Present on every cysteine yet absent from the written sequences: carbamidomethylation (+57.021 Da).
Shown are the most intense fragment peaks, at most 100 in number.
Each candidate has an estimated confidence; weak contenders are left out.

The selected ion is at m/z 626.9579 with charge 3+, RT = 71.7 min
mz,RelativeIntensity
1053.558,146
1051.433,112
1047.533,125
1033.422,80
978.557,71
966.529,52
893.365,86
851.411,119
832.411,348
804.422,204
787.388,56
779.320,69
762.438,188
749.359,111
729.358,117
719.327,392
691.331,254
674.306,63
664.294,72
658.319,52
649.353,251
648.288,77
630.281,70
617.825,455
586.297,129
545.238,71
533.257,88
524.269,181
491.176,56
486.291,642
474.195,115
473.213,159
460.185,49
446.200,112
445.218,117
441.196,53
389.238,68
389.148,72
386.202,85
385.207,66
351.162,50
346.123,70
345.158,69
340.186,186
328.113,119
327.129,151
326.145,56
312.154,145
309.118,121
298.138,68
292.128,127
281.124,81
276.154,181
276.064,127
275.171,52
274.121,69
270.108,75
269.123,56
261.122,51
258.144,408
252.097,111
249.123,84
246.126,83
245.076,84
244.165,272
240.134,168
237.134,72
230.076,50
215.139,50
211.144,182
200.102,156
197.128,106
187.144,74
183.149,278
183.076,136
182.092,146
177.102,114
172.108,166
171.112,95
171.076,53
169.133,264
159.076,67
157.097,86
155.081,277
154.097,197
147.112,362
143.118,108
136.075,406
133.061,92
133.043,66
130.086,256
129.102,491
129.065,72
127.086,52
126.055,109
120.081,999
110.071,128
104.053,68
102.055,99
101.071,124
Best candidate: LGVDCLAVGTNDMEEQK
Est. probability: 99%
Modifications: only the fixed ones
Mass error: +1.0 ppm
Explained intensity: 21%
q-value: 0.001
Neutral mass: 1877.852 Da
Fragment ions: y1-H2O at 129.102, y2-NH3 at 258.144, y1 at 147.112, y1-NH3 at 130.086, Imm-Q at 101.071, b7 at 729.358, y9 at 1051.433, a2 at 143.118, Imm-E at 102.055, b2 at 171.112, y4 at 533.257, y7 at 893.365, y3-H2O at 386.202, y9-H2O at 1033.422, y5 at 664.294, b5 at 545.238, y6 at 779.320, Imm-M at 104.053, Imm-C(cam) at 133.043, b4 at 385.207, b6 at 658.319, y2 at 275.171
Probably mixed in: QASGFLYPLEK/2 at m/z 626.83, with b2 at 200.102, y2 at 276.154, y3 at 389.238, y4 at 486.291, y5 at 649.353, y6 at 762.438, y8 at 966.529, y9 at 1053.558

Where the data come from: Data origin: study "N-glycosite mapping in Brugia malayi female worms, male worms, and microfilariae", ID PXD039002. Sample from Brugia malayi. The sample: material: microfilariae; time: microfilariae; treatment: PNGase F deglycosylation in 18O water; extract: total tryptic peptides (no enrichment). The proteins had been digested by trypsin. Acquisition: HCD on Q Exactive.